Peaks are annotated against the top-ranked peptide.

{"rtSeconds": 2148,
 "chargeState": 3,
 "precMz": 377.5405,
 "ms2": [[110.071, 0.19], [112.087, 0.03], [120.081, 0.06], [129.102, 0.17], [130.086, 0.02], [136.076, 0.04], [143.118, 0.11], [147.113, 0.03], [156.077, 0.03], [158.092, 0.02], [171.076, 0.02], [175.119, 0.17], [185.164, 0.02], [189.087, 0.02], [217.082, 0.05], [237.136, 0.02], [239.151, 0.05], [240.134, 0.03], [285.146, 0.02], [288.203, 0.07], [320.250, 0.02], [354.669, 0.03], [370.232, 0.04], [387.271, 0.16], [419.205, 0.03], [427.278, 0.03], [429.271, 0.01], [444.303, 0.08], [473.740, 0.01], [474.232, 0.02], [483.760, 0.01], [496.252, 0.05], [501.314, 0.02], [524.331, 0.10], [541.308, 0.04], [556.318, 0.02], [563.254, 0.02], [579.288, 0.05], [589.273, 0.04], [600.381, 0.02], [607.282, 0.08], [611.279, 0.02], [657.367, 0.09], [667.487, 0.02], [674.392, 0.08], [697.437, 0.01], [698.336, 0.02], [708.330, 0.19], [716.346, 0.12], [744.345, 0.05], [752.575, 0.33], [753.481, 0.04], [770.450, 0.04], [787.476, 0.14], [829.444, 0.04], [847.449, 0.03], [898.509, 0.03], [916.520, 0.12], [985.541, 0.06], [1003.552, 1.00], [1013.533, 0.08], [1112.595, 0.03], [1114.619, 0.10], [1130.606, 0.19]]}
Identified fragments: y1+ at 175.119, y2+ at 288.203, y3+ at 387.271, y4+ at 524.331, b3+ at 419.205, b5+ at 607.282, b6+ at 744.345, y1-NH3+ at 158.092, y8-NH3++ at 483.760, b5-H2O+ at 589.273, a5+ at 579.288, a6+ at 716.346, p+ at 1130.606, H immonium at 110.071, R-NH3 immonium at 112.087, F immonium at 120.081
Putative peptide: FRDTSHVLR (50%) / FRDTSHVIR (50%)
These differ only by I and L, which have the same mass.
Precursor neutral mass: 1129.600 Da

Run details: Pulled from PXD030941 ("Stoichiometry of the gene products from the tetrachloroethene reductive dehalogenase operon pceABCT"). Protease for the digest: trypsin. Data acquired on Orbitrap Exploris 480.